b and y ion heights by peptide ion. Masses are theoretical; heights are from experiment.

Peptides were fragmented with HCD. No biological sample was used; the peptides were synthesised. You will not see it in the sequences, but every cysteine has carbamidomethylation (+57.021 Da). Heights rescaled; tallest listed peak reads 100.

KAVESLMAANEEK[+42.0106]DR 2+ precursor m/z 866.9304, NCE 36
175.119	51	y1
200.139	17	b2
299.208	23	b3
460.251	10	y3
589.294	23	y4
628.366	8	b6
832.380	20	y6
903.417	65	y7
974.454	86	y8
1105.494	100	y9
1218.578	38	y10
1305.610	73	y11
1434.653	60	y12
1533.721	26	y13
1604.758	20	y14

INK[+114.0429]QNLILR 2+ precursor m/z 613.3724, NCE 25
175.119	41	y1
228.134	20	b2
288.203	39	y2
401.287	38	y3
470.272	35	b3
499.809	82	y7++
514.371	15	y4
556.830	100	y8++
598.331	11	b4
628.414	38	y5
756.473	74	y6
825.458	13	b6
938.542	22	b7
998.611	58	y7
1051.626	14	b8

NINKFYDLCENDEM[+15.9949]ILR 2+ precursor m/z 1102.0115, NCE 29
175.119	35	y1
228.134	77	b2
288.203	17	y2
342.177	37	b3
401.287	10	y3
470.272	35	b4
548.323	11	y4
617.341	100	b5
677.365	36	y5
780.404	38	b6
792.392	11	y6
895.431	38	b7
906.435	25	y7
931.427	38	y14++
988.448	64	y15++
1008.515	19	b8
1035.478	26	y8
1044.990	13	y16++
1168.546	7	b9
1195.508	61	y9
1297.588	5	b10
1308.592	64	y10
1423.619	66	y11
1526.658	12	b12
1586.682	90	y12
1655.701	4	b13
1733.751	69	y13
1861.846	5	y14
1975.889	5	y15

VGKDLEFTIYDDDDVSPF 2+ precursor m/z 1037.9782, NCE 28
157.097	3	b2
166.086	2	y1
263.139	100	y2
350.171	28	y3
400.219	1	b4
513.303	3	b5
642.346	6	b6
789.414	7	b7
813.862	3	b14++
890.462	5	b8
906.912	2	b16++
955.439	1	b17++
1003.546	12	b9
1072.411	3	y9
1166.609	5	b10
1281.636	2	b11
1511.690	1	b13
1626.717	2	b14
1725.785	5	b15
1812.817	9	b16

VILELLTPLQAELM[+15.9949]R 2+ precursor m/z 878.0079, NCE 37
175.119	15	y1
213.160	100	b2
322.154	2	y2
326.244	44	b3
435.238	7	y3
455.286	58	b4
487.260	3	y8++
564.281	3	y4
568.370	15	b5
635.318	7	y5
763.377	5	y6
876.461	3	y7
973.514	44	y8
1074.561	22	y9
1187.645	14	y10
1300.729	5	y11
1429.772	2	y12

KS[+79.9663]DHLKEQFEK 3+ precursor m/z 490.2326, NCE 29
147.113	78	y1
274.597	10	b4++
276.155	19	y2
296.101	5	b2
395.186	5	b6++
404.714	29	y6++
411.128	8	b3
423.224	25	y3
461.256	29	y7++
523.737	5	b8++
529.785	73	y8++
548.186	19	b4
551.282	27	y4
587.299	27	y9++
661.792	6	b10++
670.798	17	y10++
680.325	84	y5
808.420	100	y6
921.504	27	y7

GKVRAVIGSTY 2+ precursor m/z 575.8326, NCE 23
182.081	31	y1
186.124	7	b2
283.129	52	y2
285.192	1	b3
362.745	4	b7++
370.161	6	y3
391.256	3	b8++
427.182	12	y4
434.772	15	b9++
441.293	4	b4
485.296	100	b10++
512.330	2	b5
540.266	21	y5
611.399	34	b6
639.335	1	y6
710.372	2	y7
724.483	62	b7
781.504	22	b8
866.473	6	y8
868.536	44	b9
965.541	10	y9
969.584	25	b10

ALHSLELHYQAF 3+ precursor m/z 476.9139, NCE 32
166.086	100	y1
185.128	4	b2
237.123	11	y2
322.187	29	b3
409.219	9	b4
451.248	68	b8++
522.303	4	b5
532.780	29	b9++
596.809	33	b10++
632.328	9	b11++
651.346	18	b6
764.430	25	b7
901.489	11	b8
1064.552	6	b9

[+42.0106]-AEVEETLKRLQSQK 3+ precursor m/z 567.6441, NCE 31
147.113	3	y1
243.098	25	b2
342.166	7	b3
362.203	3	y3
380.227	2	y6++
444.275	2	y7++
471.209	2	b4
500.817	4	y8++
551.341	14	y9++
603.346	1	y5
615.862	29	y10++
680.383	100	y11++
729.917	70	y12++
759.447	3	y6
777.910	1	b13++
794.439	34	y13++
887.542	2	y7

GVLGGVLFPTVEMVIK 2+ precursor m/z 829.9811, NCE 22
147.113	2	y1
157.097	2	b2
260.197	3	y2
270.181	6	b3
327.203	11	b4
359.265	1	y3
384.224	11	b5
483.293	54	b6
490.306	3	y4
596.377	49	b7
619.348	3	y5
695.394	5	y13++
743.445	45	b8
751.936	24	y14++
819.464	2	y7
916.517	100	y8
1040.614	2	b11
1063.586	88	y9
1176.670	82	y10
1275.738	8	y11
1332.760	8	y12
1389.781	10	y13

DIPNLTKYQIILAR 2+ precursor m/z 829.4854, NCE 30
175.119	3	y1
229.118	2	b2
246.156	2	y2
326.171	4	b3
359.240	5	y3
472.324	5	y4
585.408	3	y5
666.904	3	y11++
706.911	7	b12++
713.467	7	y6
715.430	100	y12++
771.972	2	y13++
876.530	17	y7
1332.800	4	y11
1429.853	7	y12